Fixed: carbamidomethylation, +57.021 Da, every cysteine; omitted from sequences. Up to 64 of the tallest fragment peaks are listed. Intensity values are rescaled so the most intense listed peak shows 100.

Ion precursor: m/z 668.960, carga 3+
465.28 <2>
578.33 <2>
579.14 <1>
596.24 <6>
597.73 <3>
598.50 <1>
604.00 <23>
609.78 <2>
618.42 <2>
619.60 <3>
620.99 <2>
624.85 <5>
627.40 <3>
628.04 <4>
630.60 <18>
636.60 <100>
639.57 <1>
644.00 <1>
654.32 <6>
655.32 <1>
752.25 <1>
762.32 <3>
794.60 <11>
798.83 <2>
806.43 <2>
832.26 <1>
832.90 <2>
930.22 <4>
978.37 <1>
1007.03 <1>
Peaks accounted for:
m/z 630.60: y5
m/z 627.40: y10^2
m/z 930.22: b15^2
m/z 465.28: y8-H3PO4^2
m/z 654.32: b6-H3PO4
m/z 636.60: precursor-H3PO4^3
m/z 655.32: b6-H3PO4 isotope
Rank 1: LGREES(+79.97)PETES(+79.97)NKIQK (65%); LGREES(+79.97)PET(+79.97)ESNKIQK (25%)
The site of the modification is ambiguous.
Precursor neutral mass: 2003.858 Da

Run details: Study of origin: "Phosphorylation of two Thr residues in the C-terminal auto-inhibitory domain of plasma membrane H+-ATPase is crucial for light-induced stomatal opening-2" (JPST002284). Source species: Arabidopsis thaliana. Sample details: material: guard cell protoplasts; extract: phosphopeptide enrichment (HAMMOC titania). The enzyme used for digestion was trypsin. Instrument for these spectra: LTQ Orbitrap. Expect fragment mass errors of up to 0.5 m/z.